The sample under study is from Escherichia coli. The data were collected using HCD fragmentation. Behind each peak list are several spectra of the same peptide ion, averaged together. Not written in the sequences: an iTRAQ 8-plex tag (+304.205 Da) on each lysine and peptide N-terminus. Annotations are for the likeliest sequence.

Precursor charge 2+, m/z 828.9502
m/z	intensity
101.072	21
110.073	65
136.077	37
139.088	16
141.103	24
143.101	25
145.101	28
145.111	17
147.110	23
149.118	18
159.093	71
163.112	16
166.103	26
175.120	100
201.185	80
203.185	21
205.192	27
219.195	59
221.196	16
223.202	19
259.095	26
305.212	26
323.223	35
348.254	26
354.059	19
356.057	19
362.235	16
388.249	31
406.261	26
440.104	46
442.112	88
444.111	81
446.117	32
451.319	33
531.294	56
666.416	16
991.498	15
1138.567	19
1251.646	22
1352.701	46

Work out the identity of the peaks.
y1 +R: 175.12
y4 +QLD: 531.29
y8: 991.50
y9 +F: 1138.57
y10 +L: 1251.65
b1 +T: 406.26
b3 +LF: 666.42
immonium Q: 101.07
intact tag: 305.21

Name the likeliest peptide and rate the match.
TLFMTLDQLDR
Conf.: 99%

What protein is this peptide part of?
DnaA regulatory inactivator Hda (hda, P69931), residues 203 to 213.